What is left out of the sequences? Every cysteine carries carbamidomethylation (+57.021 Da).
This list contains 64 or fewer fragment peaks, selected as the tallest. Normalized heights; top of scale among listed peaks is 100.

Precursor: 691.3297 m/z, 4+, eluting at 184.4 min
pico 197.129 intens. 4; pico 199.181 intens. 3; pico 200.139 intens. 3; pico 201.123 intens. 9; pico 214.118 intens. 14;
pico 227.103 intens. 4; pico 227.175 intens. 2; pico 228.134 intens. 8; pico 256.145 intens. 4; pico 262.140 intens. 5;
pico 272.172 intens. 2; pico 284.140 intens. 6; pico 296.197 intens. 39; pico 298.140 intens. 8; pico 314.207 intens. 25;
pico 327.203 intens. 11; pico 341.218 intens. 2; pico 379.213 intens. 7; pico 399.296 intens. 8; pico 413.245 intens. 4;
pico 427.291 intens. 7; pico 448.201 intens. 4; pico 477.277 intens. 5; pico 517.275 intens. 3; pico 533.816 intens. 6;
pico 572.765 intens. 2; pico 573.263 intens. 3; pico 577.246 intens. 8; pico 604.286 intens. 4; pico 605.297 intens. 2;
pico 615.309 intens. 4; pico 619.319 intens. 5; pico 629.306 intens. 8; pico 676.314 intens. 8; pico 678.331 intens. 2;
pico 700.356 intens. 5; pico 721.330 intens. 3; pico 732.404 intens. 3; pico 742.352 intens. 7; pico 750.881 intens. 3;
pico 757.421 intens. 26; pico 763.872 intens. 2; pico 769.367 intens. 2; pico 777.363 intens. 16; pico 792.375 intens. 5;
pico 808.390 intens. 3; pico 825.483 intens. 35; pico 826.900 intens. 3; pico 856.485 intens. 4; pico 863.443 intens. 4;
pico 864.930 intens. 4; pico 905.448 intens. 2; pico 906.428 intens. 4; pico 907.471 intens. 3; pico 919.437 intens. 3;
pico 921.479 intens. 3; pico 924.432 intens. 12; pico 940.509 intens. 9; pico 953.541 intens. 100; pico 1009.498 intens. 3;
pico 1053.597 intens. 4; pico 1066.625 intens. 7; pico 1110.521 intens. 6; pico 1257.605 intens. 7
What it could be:
1. AKDEMFAHTNIPEAPWFTVEAN[+0.9840]DK (strong, 85%)
2. another sequence or form (very weak, 15%)
Chemical formula: C124H180N30O40S | Theoretical neutral mass: 2761.2694 Da | Intensity explained: 15% | Bond coverage: 10 of 23 | Measured neutral mass: 2761.290 Da
Explained peaks:
m/z 777.363: y_7
m/z 924.432: y_8
m/z 577.246: y_5
m/z 298.140: b_3-NH3
m/z 676.314: y_6
m/z 1110.521: y_9
m/z 262.140: y_2
m/z 906.428: y_8-H2O
m/z 604.286: y_10^2+
m/z 448.201: y_4
m/z 200.139: b_2
m/z 678.331: b_12^2+

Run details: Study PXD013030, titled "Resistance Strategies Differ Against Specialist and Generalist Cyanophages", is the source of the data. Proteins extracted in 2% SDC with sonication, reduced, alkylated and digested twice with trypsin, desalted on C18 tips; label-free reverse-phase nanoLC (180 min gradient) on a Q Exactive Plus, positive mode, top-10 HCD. The sample: organism: Synechococcus; treatment: cyanophage infection. The protein sample was treated with trypsin for digestion. Fragmentation: HCD.